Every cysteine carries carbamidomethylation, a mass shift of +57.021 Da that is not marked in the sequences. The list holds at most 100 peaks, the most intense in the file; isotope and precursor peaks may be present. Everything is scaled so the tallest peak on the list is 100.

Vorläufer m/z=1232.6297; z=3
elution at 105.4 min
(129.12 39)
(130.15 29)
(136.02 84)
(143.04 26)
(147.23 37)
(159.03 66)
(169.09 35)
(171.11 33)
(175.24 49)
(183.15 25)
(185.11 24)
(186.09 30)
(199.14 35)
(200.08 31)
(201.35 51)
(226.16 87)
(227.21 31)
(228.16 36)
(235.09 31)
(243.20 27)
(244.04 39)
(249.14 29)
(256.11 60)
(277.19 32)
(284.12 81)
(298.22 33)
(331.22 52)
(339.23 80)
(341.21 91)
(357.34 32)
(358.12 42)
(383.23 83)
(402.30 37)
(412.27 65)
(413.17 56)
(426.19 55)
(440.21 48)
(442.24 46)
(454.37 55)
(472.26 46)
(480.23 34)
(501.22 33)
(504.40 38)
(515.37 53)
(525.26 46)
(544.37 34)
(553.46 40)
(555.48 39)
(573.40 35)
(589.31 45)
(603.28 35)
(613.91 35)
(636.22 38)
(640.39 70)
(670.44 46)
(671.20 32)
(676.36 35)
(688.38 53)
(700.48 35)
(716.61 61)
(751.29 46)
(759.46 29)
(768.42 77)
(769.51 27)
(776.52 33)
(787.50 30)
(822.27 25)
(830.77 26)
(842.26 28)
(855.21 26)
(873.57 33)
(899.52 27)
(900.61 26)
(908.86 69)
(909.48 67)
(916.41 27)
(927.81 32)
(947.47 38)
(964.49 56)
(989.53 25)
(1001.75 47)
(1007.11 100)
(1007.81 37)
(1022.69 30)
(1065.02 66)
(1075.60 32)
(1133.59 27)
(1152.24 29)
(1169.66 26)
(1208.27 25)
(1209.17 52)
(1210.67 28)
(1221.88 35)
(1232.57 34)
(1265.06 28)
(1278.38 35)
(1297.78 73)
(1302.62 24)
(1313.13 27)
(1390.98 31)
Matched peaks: {"147.23": "y1", "331.22": "y3", "402.30": "y4", "515.37": "y5", "873.57": "y8", "1297.78": "y12", "909.48": "y17++", "1007.11": "y19++", "1221.88": "y22++", "1278.38": "y23++", "1390.98": "y25++", "927.81": "y25+++", "277.19": "b2", "787.50": "b7", "916.41": "b8", "243.20": "y2-NH3", "249.14": "a2", "759.46": "a7", "1065.02": "y20++ or b19-H2O++", "136.02": "Y immonium", "159.03": "W immonium"}
Best candidate: YLGPWVAEPQLWQDPVPAVDHPLVDDQDIAALK
Posterior probability: 0.99
Modified residues: none
Elemental formula: C172H255N41O50
Source protein: Catalase-peroxidase 2 (katG2, A0QXX7)
Neutral mass: 3694.867 Da
Residues the ladder does not order: Y1-L2, G3-A7, P9-Q10, W12-D14, P15-V16, P17-H21, P22-D25, D26-D28, A31-L32

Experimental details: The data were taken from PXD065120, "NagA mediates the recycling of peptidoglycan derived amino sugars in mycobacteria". Species of origin: Mycolicibacterium smegmatis. Experimental condition: material: whole cells; medium: Middlebrook 7H9; time: mid-exponential phase (OD600 0.8); genotype: wild type. The digesting enzyme was trypsin. Instrument = Orbitrap Fusion. MS2 resolution: low (0.5 m/z tolerance).